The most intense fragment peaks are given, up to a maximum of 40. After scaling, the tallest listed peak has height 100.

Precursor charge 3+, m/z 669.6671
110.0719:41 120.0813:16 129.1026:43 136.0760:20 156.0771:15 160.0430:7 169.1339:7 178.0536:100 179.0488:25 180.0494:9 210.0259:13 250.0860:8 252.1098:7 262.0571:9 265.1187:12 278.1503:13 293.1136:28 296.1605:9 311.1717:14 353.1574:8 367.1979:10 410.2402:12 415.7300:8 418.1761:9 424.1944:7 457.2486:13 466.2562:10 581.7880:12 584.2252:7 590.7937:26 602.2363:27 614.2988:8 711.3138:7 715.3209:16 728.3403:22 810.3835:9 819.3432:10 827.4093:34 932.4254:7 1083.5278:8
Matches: {"KC[Carbamidomethyl]EPVNVPPTAVIGGHTAC[Carbamidomethyl]": "high, 99%"}
Mass error: +4.0 ppm; Cleavages seen: 9 of 18; Measured neutral mass: 2005.979 Da
Assignments: 110.0719: imm H, 179.0488: y1, 250.0860: y2, 252.1098: internal-GGH, 278.1503: internal-PPT-H2O, 296.1605: internal-PPT, 311.1717: internal-PVN, 353.1574: internal-GGHT, 367.1979: internal-PPTA, 410.2402: internal-PVNV, 418.1761: b3, 581.7880: y12-H2O++, 584.2252: y6-H2O, 590.7937: y12++, 602.2363: y6, 614.2988: b5, 711.3138: b6-NH3, 715.3209: y7, 728.3403: b6, 810.3835: b7-NH3, 827.4093: b7, 1083.5278: y11

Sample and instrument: Taxonomy: Macrostomum lignano. Experimental condition: strain: DV1; material: tail tissue; extract: deglycosylated. Cleavage enzyme: Lys-N. Measured on Q Exactive (HCD).